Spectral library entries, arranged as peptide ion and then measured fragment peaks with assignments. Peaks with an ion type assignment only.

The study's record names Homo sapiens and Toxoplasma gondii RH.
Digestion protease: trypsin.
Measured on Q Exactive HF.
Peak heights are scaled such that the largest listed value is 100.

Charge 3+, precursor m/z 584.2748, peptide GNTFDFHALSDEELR
110.0718 2 immonium H
120.0812 2 immonium F
172.0722 1 b2
173.1288 2 int LS-28
175.1194 3 y1
201.1237 2 int LS
255.1092 1 b3-18
285.1342 3 int FH
288.2037 4 y2
356.1718 2 int FHA
400.1626 6 int DFH
417.2477 2 y3
471.1969 4 int DFHA
526.2594 2 y9-18(2+)
528.2833 2 y4-18
535.2688 14 y9(2+)
546.2891 9 y4
608.8050 2 y10(2+)
661.3173 10 y5
666.3147 5 y11(2+)
748.3497 44 y6
861.4324 63 y7
932.4703 100 y8
1069.5237 14 y9
Confidence: 99%

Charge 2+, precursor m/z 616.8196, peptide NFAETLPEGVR
120.0812 5 immonium F
175.1194 9 y1
234.1239 9 a2
262.1196 4 b2
331.2069 4 y3
333.1566 4 b3
540.2817 10 y5-17
557.3062 30 y5
670.3956 10 y6
771.4391 34 y7
882.4689 10 y8-18
900.4838 48 y8
971.5165 100 y9
Confidence: 99%

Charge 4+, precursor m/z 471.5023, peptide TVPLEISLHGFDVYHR
110.0718 3 immonium H
120.0813 3 immonium F
136.0760 2 immonium Y
173.1289 12 a2
175.1195 4 y1
183.1496 5 int PL-28
197.1293 2 int VP
201.1236 2 b2
211.1446 2 int PL
215.1396 3 int LE-28
243.1343 3 int LE
251.1505 1 int LH
312.1794 2 y2
330.1667 1 int EIS
340.1891 4 int PLE
356.2188 4 int LEI
447.2186 1 y7(2+)
457.1817 3 int HGFD
475.2429 9 y3
515.7464 30 y8(2+)
522.2994 3 b5-18
572.2859 2 y9(2+)
574.3118 16 y4
615.8074 8 y10(2+)
672.3472 14 y11(2+)
689.3391 14 y5
727.8616 8 y12-18(2+)
736.8642 10 y12(2+)
836.4085 17 y6
893.4291 100 y7
1030.4855 53 y8
Confidence: 99%

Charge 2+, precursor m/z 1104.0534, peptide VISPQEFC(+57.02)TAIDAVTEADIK
226.1189 7 int PQ
258.1099 2 int QE
260.1971 4 y2
313.1516 2 int SPQ
355.1622 17 int PQE
375.2249 3 y3
405.1771 2 int QEF
417.1638 4 int TEAD
442.1934 10 int SPQE
446.2637 9 y4
502.2314 11 int PQEF
575.3042 6 y5
654.3504 3 b6
662.2623 5 int PQEFC(+57.02)
676.3513 30 y6
775.4162 9 y7
828.4400 3 y8-18
846.4576 30 y8
945.4634 5 y17-18(2+)
954.4550 24 y17(2+)
961.4882 65 y9
1074.5743 50 y10
1133.5214 12 b10
1145.6074 51 y11
1246.6532 70 y12
1406.6805 100 y13
1553.7529 89 y14
1682.8002 58 y15
Confidence: 99%